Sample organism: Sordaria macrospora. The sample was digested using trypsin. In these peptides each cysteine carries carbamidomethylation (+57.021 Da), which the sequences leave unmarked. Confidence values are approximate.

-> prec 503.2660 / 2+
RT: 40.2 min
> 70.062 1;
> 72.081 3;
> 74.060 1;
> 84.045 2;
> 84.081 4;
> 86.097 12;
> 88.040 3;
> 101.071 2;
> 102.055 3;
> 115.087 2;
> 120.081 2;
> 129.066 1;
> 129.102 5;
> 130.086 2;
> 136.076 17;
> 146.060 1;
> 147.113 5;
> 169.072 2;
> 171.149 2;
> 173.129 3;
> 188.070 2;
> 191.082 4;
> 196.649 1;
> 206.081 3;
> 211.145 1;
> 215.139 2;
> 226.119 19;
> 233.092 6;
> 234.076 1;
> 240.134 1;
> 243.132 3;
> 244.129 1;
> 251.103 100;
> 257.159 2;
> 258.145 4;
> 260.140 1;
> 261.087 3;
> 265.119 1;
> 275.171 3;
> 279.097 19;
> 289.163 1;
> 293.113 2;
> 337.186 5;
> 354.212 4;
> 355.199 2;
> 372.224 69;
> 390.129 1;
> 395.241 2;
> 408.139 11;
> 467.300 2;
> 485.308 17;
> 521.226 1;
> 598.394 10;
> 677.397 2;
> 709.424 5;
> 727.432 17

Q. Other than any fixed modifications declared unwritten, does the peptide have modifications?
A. Negative.

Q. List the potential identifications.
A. {"DYEILPQK": "very high, 99%"}

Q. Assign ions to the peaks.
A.
* 84.045 = imm E-H2O
* 84.081 = imm K-NH3
* 86.097 = imm L/I
* 88.040 = a1
* 101.071 = imm Q
* 102.055 = imm E
* 129.102 = y1-H2O
* 130.086 = y1-NH3
* 136.076 = imm Y
* 147.113 = y1
* 211.145 = int(LP)
* 215.139 = int(EI-CO)
* 226.119 = int(PQ)
* 243.132 = int(EI)
* 251.103 = a2
* 257.159 = y2-H2O
* 258.145 = y2-NH3
* 261.087 = b2-H2O
* 265.119 = int(YE-CO)
* 275.171 = y2
* 279.097 = b2
* 293.113 = int(YE)
* 354.212 = y3-H2O
* 355.199 = y3-NH3
* 372.224 = y3
* 390.129 = b3-H2O
* 408.139 = b3
* 467.300 = y4-H2O
* 485.308 = y4
* 521.226 = b4
* 598.394 = y5
* 709.424 = y6-H2O
* 727.432 = y6

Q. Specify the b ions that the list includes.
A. b2, b3 and b4.